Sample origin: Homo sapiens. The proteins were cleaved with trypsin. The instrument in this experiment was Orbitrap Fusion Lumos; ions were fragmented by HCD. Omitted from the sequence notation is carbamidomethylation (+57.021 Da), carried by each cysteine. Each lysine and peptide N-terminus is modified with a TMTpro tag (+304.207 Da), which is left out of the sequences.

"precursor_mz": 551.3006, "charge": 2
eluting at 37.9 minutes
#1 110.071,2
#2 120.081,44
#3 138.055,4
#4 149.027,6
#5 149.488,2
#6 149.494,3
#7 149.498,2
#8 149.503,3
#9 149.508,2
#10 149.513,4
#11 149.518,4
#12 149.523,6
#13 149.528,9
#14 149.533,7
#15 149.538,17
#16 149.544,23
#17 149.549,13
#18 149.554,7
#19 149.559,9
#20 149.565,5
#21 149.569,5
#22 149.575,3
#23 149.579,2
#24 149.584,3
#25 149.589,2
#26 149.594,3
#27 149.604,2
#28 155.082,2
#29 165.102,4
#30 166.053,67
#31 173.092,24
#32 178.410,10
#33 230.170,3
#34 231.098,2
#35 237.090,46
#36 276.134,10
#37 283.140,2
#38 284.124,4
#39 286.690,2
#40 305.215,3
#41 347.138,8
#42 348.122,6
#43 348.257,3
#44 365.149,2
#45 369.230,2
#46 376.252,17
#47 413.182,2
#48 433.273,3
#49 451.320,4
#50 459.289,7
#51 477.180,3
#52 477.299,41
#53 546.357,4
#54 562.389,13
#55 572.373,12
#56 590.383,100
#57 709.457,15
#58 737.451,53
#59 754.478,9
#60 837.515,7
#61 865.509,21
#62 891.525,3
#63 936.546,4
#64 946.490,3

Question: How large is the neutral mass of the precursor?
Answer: The neutral mass is 1100.587 Da, from (m/z − 1.00728) × 2.

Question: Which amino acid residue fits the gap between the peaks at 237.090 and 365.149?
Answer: The difference is 128.059, which corresponds to glutamine (Q), residue mass 128.059.

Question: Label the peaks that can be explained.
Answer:
ion	m/z
y1	166.053
y2	237.090
y3	365.149
b1	376.252
b2	477.299
b3	590.383
b4	737.451
b5	865.509
b6	936.546
y2-CH4SO	173.092
y3-H2O	347.138
y3-NH3	348.122
b2-H2O	459.289
b3-H2O	572.373
a1	348.257
a3	562.389
a4	709.457
a5	837.515
internal FQ	276.134
Imm-F	120.081
cleaved tag	305.215

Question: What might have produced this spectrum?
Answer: ATLFQAM[+15.9949] [99%]

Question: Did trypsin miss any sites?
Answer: None were missed.

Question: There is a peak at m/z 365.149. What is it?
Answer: The identity of the m/z 365.149 peak is y3: the last 3 residues (QAM), charge 1+.

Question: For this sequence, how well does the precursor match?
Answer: Calculated m/z: 551.3003; error: +0.5 ppm.